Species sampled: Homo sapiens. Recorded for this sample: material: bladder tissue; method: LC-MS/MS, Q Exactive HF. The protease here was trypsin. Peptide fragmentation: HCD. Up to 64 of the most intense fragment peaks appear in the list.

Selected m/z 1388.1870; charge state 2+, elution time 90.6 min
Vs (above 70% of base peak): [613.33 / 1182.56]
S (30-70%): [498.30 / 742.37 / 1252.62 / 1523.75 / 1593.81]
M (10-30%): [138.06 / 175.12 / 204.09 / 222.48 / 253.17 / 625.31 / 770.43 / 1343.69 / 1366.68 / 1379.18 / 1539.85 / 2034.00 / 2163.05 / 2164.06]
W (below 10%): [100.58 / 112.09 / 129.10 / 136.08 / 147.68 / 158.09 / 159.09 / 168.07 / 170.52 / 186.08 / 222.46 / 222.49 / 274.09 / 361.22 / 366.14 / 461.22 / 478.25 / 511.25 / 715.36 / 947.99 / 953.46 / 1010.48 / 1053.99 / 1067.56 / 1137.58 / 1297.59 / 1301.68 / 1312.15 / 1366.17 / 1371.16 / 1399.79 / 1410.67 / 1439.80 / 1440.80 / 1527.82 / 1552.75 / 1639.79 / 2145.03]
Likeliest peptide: IRIDDEPANLDILDTAGQAEFTAMR, 99%
Molecular formula: C118H191N33O42S
Calculated monoisotopic mass: 2774.3545 Da
Error: +1.8 ppm
Share of listed intensity explained: 73%
Backbone bonds with an ion: 12 of 24
Residues the ladder does not order: I1-D4, P7-D11, T15-A16, Q18-E20, T22-M24
Peak identities:
* 112.09 = R-NH3 immonium
* 158.09 = y1-NH3
* 175.12 = y1
* 253.17 = b2-NH3
* 461.22 = y4-NH3
* 478.25 = y4
* 498.30 = b4
* 511.25 = int PANLD
* 613.33 = b5
* 625.31 = y5
* 742.37 = b6
* 953.46 = y8
* 1010.48 = y9
* 1182.56 = y11
* 1252.62 = b11
* 1297.59 = y12
* 1379.18 = precursor-H2O^2
* 1410.67 = y13
* 1523.75 = y14
* 1593.81 = b14
* 2034.00 = y19
* 2145.03 = y20-H2O
* 2163.05 = y20
* 2164.06 = y20 isotope